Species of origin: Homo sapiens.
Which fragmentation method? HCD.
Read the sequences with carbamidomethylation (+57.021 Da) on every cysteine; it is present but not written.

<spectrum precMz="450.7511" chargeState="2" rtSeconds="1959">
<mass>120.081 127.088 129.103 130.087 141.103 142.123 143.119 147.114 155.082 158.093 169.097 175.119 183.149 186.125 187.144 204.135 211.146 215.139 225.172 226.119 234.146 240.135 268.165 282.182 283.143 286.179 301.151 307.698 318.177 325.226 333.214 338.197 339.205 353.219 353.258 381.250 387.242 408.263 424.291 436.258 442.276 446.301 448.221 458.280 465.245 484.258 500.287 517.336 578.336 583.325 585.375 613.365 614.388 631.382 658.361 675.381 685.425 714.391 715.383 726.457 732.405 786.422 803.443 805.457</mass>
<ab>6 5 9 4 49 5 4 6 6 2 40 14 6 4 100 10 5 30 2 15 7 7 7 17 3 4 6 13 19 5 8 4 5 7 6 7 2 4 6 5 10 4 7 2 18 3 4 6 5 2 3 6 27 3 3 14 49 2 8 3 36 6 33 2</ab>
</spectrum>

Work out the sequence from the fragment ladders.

The precursor is at m/z 450.7511, its charge is 2+, and its neutral mass is 899.488 Da.

y series, read from the C-terminus, beginning at water plus a proton (19.018):
y1 147.114: +128.096 = K
y2 204.135: +57.021 = G
y3 318.177: +114.042 = N
y4 465.245: +147.068 = F
y5 578.336: +113.091 = L/I
y6 675.381: +97.045 = P
y7 732.405: +57.024 = G
y8 803.443: +71.038 = A
Last y -> MH+ (whole peptide): 97.05 = P

b ladder (N-terminus first), start = proton (1.007):
b2 169.097: +168.090 = tentatively A + P, order unknown
b3 226.119: +57.022 = G
b5 436.258: +210.139 = tentatively L/I + P, order unknown
b6 583.325: +147.067 = F
Interval from the last b ion to the full peptide (MH+ less H2O): 299.16 = tentatively L/I + W, order unknown

Record: peptide PAGPLFNGK, matched; mass 899.487 Da, calculated. The masses do not tell L from I, so that choice is not read from the ladders.

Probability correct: 99%
What each peak is:
m/z 120.081: F immonium
m/z 127.088: internal-GP-CO
m/z 129.103: y1-H2O
m/z 130.087: y1-NH3
m/z 141.103: a2
m/z 147.114: y1
m/z 155.082: internal-GP
m/z 169.097: b2
m/z 183.149: internal-PL-CO
m/z 186.125: y2-H2O
m/z 204.135: y2
m/z 211.146: internal-PL
m/z 226.119: b3
m/z 268.165: internal-GPL
m/z 301.151: y3-NH3
m/z 318.177: y3
m/z 338.197: y6(2+)
m/z 339.205: internal-AGPL
m/z 408.263: a5
m/z 436.258: b5
m/z 448.221: y4-NH3
m/z 465.245: y4
m/z 578.336: y5
m/z 583.325: b6
m/z 658.361: y6-NH3
m/z 675.381: y6
m/z 715.383: y7-NH3
m/z 732.405: y7
m/z 786.422: y8-NH3
m/z 803.443: y8